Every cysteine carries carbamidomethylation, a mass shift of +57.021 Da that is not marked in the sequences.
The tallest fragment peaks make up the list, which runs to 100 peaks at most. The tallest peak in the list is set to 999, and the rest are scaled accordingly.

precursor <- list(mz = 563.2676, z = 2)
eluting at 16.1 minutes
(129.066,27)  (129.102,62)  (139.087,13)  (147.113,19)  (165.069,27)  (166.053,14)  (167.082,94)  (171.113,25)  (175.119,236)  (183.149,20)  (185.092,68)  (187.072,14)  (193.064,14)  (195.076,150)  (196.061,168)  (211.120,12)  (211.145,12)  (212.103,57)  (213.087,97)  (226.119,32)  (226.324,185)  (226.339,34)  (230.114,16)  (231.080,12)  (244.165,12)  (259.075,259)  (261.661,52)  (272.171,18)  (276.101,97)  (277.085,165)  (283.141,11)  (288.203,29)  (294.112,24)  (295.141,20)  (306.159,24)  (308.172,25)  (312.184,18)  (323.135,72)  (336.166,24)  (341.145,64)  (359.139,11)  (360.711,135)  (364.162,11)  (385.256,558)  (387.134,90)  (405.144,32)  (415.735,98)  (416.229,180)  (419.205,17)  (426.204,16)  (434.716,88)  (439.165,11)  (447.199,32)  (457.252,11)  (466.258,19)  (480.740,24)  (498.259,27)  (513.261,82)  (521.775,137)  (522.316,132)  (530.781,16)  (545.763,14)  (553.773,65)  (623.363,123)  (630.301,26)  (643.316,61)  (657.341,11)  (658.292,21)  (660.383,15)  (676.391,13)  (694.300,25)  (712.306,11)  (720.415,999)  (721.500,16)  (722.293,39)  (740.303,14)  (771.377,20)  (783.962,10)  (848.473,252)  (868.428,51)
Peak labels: 129.07 is b(2)+, 175.12 is y(1)+, 230.11 is a(3)+, 272.17 is y(2)+, 426.20 is y(8)-NH3++, 434.72 is y(8)++, 457.25 is y(4)+, 643.32 is y(6)+, 771.38 is y(7)+, 868.43 is y(8)+
Call: AGEPQGEGQPR
Est. probability: 0.90
Modifications: none | Elemental formula: C45H72N16O18 | Monoisotopic mass: 1124.5210 Da | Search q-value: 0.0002 | Taxon: Rattus norvegicus

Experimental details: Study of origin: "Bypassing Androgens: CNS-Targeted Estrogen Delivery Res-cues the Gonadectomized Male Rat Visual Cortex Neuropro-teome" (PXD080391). The sample comes from Rattus norvegicus. Experimental condition: strain: Brown Norway; material: visual cortex. Proteolysis: trypsin. Measured on Orbitrap Exploris 480.